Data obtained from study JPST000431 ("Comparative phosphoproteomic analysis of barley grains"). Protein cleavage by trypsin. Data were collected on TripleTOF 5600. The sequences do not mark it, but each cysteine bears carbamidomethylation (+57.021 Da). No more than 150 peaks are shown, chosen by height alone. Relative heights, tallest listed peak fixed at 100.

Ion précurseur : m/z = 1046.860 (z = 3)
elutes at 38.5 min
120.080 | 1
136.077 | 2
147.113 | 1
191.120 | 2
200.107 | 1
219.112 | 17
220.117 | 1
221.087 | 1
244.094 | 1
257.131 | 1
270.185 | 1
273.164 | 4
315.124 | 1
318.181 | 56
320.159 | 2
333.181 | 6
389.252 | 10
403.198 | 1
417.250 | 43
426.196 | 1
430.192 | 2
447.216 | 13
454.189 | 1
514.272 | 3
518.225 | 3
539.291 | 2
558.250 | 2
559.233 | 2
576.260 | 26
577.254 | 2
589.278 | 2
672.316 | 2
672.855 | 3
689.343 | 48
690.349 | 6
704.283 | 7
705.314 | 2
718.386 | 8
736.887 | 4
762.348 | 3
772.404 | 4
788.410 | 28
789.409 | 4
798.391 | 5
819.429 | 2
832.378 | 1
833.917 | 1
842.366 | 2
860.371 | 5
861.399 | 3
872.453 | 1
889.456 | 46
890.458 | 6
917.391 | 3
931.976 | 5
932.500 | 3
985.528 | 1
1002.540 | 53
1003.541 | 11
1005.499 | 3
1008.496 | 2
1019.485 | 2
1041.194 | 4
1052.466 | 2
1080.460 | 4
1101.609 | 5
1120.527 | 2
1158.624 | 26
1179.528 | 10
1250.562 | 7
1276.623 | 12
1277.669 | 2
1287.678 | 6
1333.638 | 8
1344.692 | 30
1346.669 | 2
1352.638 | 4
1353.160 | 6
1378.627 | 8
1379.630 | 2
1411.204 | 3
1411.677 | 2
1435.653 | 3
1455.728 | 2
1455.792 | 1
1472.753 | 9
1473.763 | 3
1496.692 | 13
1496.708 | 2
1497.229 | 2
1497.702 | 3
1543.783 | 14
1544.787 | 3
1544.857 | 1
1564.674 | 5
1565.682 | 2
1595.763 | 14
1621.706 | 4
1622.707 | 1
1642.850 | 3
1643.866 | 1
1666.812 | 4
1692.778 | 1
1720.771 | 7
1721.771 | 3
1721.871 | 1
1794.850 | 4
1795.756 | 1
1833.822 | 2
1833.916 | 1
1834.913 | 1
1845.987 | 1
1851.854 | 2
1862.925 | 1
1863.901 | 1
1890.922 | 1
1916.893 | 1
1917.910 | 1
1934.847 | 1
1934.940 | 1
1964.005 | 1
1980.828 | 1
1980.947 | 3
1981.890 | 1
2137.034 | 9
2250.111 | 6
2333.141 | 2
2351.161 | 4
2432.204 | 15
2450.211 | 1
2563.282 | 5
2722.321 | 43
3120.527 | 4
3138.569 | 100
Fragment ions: 147.113 [y(1) +K], 333.181 [y(3) +GE], 447.216 [y(4) +N], 576.260 [y(5) +E], 689.343 [y(6) +I], 788.410 [y(7) +V], 889.456 [y(8) +T], 1002.540 [y(9) +L], 1101.609 [y(10) +V], 1158.624 [y(11) +G], 1287.678 [y(12) +E], 1344.692 [y(13) +G], 672.855 [y(13)²⁺], 1472.753 [y(14) +Q], 736.887 [y(14)²⁺], 1543.783 [y(15) +A], 772.404 [y(15)²⁺], 1642.850 [y(16) +V], 1862.925 [y(18) +GY], 931.976 [y(18)²⁺], 2722.321 [y(27)], 1411.204 [y(28)²⁺ +V], 219.112 [b(2) +AF], 318.181 [b(3) +V], 417.250 [b(4) +V], 718.386 [b(7) +PGF], 819.429 [b(8) +T], 1005.499 [b(10) +DA], 1120.527 [b(11) +D], 1276.623 [b(13) +GV], 1333.638 [b(14) +G], 1496.708 [b(15) +Y], 1595.763 [b(16) +V], 1666.812 [b(17) +A], 1794.850 [b(18) +Q], 1851.854 [b(19) +G], 1980.947 [b(20) +E], 2137.034 [b(22) +GV], 2250.111 [b(23) +L], 2351.161 [b(24) +T], 2450.211 [b(25) +V], 2563.282 [b(26) +I], 430.192 [y(4)-NH3], 558.250 [y(5)-H2O], 559.233 [y(5)-NH3], 672.316 [y(6)-NH3], 872.453 [y(8)-NH3], 985.528 [y(9)-NH3], 1455.728 [y(14)-NH3], 1352.638 [y(27)-H2O²⁺], 1353.160 [y(27)-NH3²⁺], 2333.141 [b(24)-H2O], 2432.204 [b(25)-H2O], 191.120 [a(2)], 389.252 [a(4)], 1041.194 [parent-NH3³⁺], 3138.569 [parent], 320.159 [VGY internal], 403.198 [PGFT internal], 518.225 [PGFTD internal], 120.080 [imm(F)], 136.077 [imm(Y)], 220.117 [b(2) iso1], 690.349 [y(6) iso1], 789.409 [y(7) iso1], 890.458 [y(8) iso1], 1003.541 [y(9) iso1], 1473.763 [y(14) iso1], 1497.702 [b(15) iso1], 1544.787 [y(15) iso1], 1643.866 [y(16) iso1]
Candidate sequences:
1. AFVVPGFTDADGVGYVAQGEGVLTVIENGEK - 0.99
Modified residues: none
Calculated monoisotopic mass: 3137.5557 Da
Bonds covered: 24 of 30
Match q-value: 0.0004
Precursor neutral mass: 3137.558 Da
Stretches of unproven order: A1-F2, P5-F7, D9-A10, G12-V13, G29-E30